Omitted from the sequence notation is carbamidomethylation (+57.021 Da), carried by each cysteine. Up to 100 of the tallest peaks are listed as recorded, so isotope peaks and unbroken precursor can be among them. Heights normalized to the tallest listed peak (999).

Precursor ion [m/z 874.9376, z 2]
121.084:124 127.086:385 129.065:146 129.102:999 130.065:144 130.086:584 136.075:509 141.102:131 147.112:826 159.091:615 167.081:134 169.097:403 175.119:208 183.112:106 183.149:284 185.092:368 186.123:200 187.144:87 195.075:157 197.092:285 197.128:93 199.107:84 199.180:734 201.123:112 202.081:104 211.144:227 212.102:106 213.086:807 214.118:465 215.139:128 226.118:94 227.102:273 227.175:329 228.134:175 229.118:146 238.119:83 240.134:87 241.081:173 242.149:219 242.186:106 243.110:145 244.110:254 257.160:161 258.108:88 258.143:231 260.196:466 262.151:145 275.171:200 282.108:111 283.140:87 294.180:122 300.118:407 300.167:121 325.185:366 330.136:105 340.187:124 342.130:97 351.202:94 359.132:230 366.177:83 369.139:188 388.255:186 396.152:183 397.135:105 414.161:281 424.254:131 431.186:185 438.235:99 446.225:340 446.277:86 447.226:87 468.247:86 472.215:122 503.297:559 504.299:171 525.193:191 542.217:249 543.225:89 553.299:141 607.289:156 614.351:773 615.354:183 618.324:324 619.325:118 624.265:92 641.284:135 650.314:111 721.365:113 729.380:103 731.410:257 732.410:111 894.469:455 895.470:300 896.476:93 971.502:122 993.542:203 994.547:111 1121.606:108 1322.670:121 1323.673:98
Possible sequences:
1) VNPDSNQVYLDGWLK via the M+1 peak: fairly high, 90%
Elemental formula: C79H118N20O25 | Calculated monoisotopic mass: 1746.8577 Da | Bond coverage: 11 of 14 | Neutral mass: 1747.861 Da (M+1 peak) | Residues the ladder does not order: V1-N2, P3-D4, S5-N6
Peak identities: 129.102 = y1-H2O | 130.086 = y1-NH3 | 136.075 = Imm-Y | 147.112 = y1 | 159.091 = Imm-W | 186.123 = a2 | 197.092 = b2-NH3 | 214.118 = b2 | 242.186 = y2-H2O | 260.196 = y2 | 282.108 = PDS-H2O internal | 300.118 = PDS internal | 359.132 = DGW internal | 414.161 = NPDS internal | 446.277 = y3 | 472.215 = LDGW internal | 503.297 = y4 | 504.299 = y4 13C | 542.217 = PDSNQ internal | 543.225 = PDSNQ internal 13C | 618.324 = y5 | 619.325 = y5 13C | 641.284 = PDSNQV internal | 731.410 = y6 | 732.410 = y6 13C | 894.469 = y7 | 895.470 = y7 13C | 896.476 = y7 13C2 | 993.542 = y8 | 994.547 = y8 13C | 1121.606 = y9 | 1322.670 = y11 | 1323.673 = y11 13C

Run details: Proteins were proteolysed with trypsin. MS/MS fragmentation: HCD.